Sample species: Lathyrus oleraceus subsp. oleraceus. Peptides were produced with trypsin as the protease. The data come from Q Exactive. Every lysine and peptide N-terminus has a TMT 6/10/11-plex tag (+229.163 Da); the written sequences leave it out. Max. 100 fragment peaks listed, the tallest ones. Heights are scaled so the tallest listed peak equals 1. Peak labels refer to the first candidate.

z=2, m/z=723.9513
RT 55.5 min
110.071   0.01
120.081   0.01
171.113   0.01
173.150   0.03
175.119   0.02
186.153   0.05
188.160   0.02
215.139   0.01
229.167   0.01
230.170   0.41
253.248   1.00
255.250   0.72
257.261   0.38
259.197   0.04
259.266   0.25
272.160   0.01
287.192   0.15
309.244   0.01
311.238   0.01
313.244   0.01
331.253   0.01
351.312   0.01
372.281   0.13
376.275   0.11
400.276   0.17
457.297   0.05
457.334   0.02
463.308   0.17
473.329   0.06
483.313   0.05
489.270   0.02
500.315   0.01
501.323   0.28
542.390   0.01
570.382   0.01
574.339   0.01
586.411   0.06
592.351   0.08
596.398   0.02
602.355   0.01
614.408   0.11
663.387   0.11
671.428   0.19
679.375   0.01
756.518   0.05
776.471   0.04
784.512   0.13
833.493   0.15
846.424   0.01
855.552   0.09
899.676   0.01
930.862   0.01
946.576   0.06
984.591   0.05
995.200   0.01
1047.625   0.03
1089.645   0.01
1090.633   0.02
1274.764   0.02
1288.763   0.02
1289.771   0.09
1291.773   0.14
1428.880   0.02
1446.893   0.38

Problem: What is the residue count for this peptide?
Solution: The peptide is 10 residues long.

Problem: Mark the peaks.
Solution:
| m/z | ion |
|---|---|
| 230.170 | whole tag |
| 259.197 | a1 |
| 272.160 | TIG internal |
| 287.192 | b1 |
| 372.281 | a2 |
| 376.275 | y1 |
| 400.276 | b2 |
| 463.308 | y2 |
| 473.329 | a3 |
| 483.313 | b3-H2O |
| 501.323 | b3 |
| 574.339 | y3-H2O |
| 586.411 | a4 |
| 592.351 | y3 |
| 596.398 | b4-H2O |
| 614.408 | b4 |
| 663.387 | y4 |
| 671.428 | b5 |
| 756.518 | a6 |
| 776.471 | y5 |
| 784.512 | b6 |
| 833.493 | y6 |
| 855.552 | b7 |
| 946.576 | y7 |
| 984.591 | b8 |
| 1047.625 | y8 |
| 1446.893 | precursor |

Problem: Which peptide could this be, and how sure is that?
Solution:
* GLTIGLAESK: confident, 99%

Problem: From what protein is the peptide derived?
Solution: Uncharacterized protein (KIW84_035617, A0A9D5B684, Pisum sativum), residues 439 to 448; it is shared, with other genes numbering 1.

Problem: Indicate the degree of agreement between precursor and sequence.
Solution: That is an error of +1.5 ppm, since the calculated m/z is 723.9502.

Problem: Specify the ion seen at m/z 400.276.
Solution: mz=400.276; ion=b2; description=the first 2 residues (GL), charge 1+